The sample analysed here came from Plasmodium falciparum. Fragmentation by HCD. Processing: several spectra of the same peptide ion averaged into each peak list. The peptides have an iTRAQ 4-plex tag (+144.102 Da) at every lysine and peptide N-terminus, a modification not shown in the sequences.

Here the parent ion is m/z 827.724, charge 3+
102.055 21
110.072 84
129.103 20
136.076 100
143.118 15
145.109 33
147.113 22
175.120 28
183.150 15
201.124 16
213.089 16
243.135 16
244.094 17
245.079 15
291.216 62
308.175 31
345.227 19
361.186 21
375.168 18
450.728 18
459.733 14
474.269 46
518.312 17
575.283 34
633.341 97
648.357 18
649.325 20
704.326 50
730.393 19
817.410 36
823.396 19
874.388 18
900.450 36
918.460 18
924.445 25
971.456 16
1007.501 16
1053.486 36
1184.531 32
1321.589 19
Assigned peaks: 175.120 -> y1; 345.227 -> y3; 474.269 -> y4; 823.396 -> y7; 924.445 -> y8; 1053.486 -> y9; 1184.531 -> y10; 1321.589 -> y11; 361.186 -> b2; 575.283 -> b4; 704.326 -> b5; 817.410 -> b6; 918.460 -> b7; 649.325 -> b10(2+); 900.450 -> b7-H2O; 243.135 -> internal EI; 245.079 -> internal DE; 102.055 -> imm(E); 110.072 -> imm(H); 136.076 -> imm(Y); 145.109 -> whole tag
Top candidate: TDVDEITIEHMETYADEGLR
Posterior probability: 99%
Mods: only the fixed ones | Molecular formula: C102[13C]3H165N26[15N]O40S | Theoretical neutral mass: 2480.1499 Da | Intensity explained: 60% | Order taken from the database: T1-D2, V3-D4, I8-E9, Y14-D16, G18-L19